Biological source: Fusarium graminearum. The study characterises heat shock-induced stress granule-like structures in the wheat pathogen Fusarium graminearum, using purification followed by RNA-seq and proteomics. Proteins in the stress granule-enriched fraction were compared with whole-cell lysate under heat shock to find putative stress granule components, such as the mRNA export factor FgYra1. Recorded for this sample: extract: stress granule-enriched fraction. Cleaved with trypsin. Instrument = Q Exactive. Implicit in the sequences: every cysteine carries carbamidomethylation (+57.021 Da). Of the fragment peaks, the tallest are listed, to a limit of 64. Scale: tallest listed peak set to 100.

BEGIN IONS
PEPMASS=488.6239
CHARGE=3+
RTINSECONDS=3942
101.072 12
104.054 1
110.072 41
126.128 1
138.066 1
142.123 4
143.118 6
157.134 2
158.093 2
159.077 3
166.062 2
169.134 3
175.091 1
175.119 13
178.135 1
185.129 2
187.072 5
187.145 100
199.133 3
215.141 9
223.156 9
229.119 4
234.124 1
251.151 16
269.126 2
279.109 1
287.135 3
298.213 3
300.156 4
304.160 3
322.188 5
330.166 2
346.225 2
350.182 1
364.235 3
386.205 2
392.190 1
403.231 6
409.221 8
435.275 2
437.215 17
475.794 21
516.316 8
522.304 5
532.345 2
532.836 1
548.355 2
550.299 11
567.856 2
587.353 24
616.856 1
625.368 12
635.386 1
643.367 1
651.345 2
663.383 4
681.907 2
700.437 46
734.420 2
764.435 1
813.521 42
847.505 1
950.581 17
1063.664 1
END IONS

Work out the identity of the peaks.
y1+ +R	175.12
y2+ +E	304.16
y3+ +V	403.23
y4+ +L	516.32
y5+ +A	587.35
y6+ +L	700.44
y7+ +L	813.52
y8+ +H	950.58
y8++	475.79
y9+ +L	1063.66
y10++ +A	567.86
y11++ +D	625.37
y12++ +L	681.91
b2+ +TL	215.14
b3+ +D	330.17
b6+ +ALH	651.35
b7+ +L	764.44
y1-NH3+	158.09
y2-NH3+	287.14
y3-NH3+	386.21
y11-NH3++	616.86
a2+	187.15
internal AL-CO	157.13
internal DA-CO	159.08
internal AL	185.13
internal DA	187.07
internal LH-CO	223.16
internal LD	229.12
internal LH	251.15
internal LLA	298.21
internal LDA	300.16
internal ALH	322.19
internal LHL	364.24
internal ALHL	435.28
internal DALH	437.22
imm H	110.07

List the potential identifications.
TLDALHLLALVER, 99%

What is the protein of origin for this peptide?
M7GpppX diphosphatase (FUG_LOCUS350186, A0A2H3FDG9, Gibberella zeae), residues 189 to 201.

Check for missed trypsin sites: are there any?
No missed sites.

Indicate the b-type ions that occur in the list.
b2, b3, b6 and b7.